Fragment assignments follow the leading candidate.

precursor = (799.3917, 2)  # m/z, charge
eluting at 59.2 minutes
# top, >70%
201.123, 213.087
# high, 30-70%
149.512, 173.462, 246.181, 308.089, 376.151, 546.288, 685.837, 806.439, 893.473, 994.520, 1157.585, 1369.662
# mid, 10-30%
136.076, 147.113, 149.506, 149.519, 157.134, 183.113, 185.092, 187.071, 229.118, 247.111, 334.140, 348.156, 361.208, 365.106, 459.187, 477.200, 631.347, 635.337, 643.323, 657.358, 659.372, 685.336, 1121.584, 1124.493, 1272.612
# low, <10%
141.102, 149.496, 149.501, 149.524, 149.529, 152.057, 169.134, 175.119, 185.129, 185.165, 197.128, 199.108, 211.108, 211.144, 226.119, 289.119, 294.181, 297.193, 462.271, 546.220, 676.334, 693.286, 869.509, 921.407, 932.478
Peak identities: 201.123 a2, 213.087 int PD, 893.473 y8, 994.520 y9, 546.288 y5, 1369.662 y12, 376.151 int PDY, 1157.585 y10, 246.181 y2, 685.837 y12++ M+1, 806.439 y7, 685.336 y12++, 659.372 y6, 147.113 y1, 1272.612 y11, 136.076 immonium Y, 185.092 int PD-CO, 477.200 int PDYT, 229.118 b2, 361.208 y3, 211.108 b2-H2O, 197.128 int VP, 921.407 b8-H2O, 169.134 int VP-CO, 676.334 y12-H2O++
ID: EVPDYTSFLGQDVK
Assignment confidence: firm
Error: +1.1 ppm
Intensity explained: 60%
Neutral mass: 1596.769 Da

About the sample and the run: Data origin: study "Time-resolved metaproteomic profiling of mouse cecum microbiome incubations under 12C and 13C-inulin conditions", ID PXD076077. Cecal microbial cells incubated anaerobically at 37 °C in 10-fold diluted Gifu medium with 4 g/l inulin or U-13C-inulin; proteins trypsin-digested; label-free DDA LC-MS/MS on Orbitrap Fusion. The protease used was trypsin. Instrument = Orbitrap Fusion; fragmentation = HCD.